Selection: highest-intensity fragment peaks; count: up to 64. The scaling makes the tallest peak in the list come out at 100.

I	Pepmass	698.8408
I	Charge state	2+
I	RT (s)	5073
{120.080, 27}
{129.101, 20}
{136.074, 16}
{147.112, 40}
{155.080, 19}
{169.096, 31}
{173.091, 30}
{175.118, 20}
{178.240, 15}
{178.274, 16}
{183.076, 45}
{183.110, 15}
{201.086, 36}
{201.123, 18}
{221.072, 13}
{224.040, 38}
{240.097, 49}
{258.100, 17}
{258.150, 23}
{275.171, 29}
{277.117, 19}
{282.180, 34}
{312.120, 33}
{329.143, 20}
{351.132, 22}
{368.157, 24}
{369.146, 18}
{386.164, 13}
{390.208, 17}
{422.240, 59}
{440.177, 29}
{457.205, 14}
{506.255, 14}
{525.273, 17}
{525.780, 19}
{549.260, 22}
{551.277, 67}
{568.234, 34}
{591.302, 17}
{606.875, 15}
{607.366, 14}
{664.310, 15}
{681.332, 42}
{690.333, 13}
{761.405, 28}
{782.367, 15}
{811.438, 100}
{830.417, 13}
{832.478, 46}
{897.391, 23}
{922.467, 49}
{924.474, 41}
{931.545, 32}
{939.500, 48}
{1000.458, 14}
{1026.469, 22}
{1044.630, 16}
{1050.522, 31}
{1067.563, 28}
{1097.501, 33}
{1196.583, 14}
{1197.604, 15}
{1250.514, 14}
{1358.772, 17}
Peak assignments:
147.112	y1+ +K
275.171	y2+ +Q
422.240	y3+ +F
551.277	y4+ +E
811.438	y6+ +LF
939.500	y7+ +Q
1067.563	y8+ +Q
1196.583	y9+ +E
201.086	b2+ +EA
129.101	y1-H2O+
258.150	y2-NH3+
922.467	y7-NH3+
1050.522	y8-NH3+
525.273	y8-H2O++
183.076	b2-H2O+
312.120	b3-H2O+
440.177	b4-H2O+
568.234	b5-H2O+
681.332	b6-H2O+
173.091	a2+
690.333	prec-NH3++
277.117	int. FE
329.143	int. AEQ
368.157	int. EQQ-H2O
386.164	int. EQQ
457.205	int. AEQQ
120.080	imm F
525.780	y8-H2O++ isotope
Candidate peptides:
1) EAEQQLFEFQK (99%)
Chemical formula: C63H93N15O21 | Error: +0.0 ppm | Bonds covered: 8 of 10 | Neutral mass: 1395.667 Da | Residues whose order the peaks leave open: E1-A2, L6-F7

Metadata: Sample details: organism: Saccharomyces cerevisiae. Proteins were digested with trypsin. How were the ions fragmented? By HCD.